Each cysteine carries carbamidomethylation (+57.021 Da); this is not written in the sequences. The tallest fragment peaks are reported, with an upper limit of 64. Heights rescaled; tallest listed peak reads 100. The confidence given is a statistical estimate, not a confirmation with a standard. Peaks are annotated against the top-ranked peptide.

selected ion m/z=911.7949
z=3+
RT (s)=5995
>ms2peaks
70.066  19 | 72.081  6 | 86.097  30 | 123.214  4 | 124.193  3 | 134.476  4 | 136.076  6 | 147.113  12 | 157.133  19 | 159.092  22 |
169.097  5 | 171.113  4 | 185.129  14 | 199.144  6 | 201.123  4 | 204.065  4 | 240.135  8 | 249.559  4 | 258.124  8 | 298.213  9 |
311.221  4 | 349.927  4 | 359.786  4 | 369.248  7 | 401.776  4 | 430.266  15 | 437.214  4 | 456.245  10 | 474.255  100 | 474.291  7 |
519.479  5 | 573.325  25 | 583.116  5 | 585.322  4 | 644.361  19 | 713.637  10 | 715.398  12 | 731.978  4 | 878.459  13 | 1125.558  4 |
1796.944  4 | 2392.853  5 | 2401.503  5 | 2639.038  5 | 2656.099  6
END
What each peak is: y1+ 147.113, y4+ 474.255, y5+ 573.325, y6+ 644.361, y7+ 715.398, y8+ 878.459, b2+ 185.129, b3+ 298.213, b4+ 369.248, y4-H2O+ 456.245, a2+ 157.133, AP internal 169.097, AV internal 171.113, PAA internal 240.135, AW internal 258.124, imm P 70.066, imm V 72.081, imm L/I 86.097, imm Y 136.076, imm W 159.092
What it could be:
1. AIIAPHAGYSYSGPAAAWAYAAVPTEK (highly likely, 90%)
Modifications: none | Formula: C128H185N31O36 | Calculated monoisotopic mass: 2732.3599 Da | Error: +1.1 ppm | Backbone bonds with an ion: 9 of 26 | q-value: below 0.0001

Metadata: Organism of origin: Cryptococcus neoformans VNI. Sample details: strain: clinical isolate 2807 (VNI); material: cytoplasmic protein extract of yeast cells; medium: minimal medium. Enzymatic digestion was performed using trypsin. The peptides were measured on Q Exactive HF.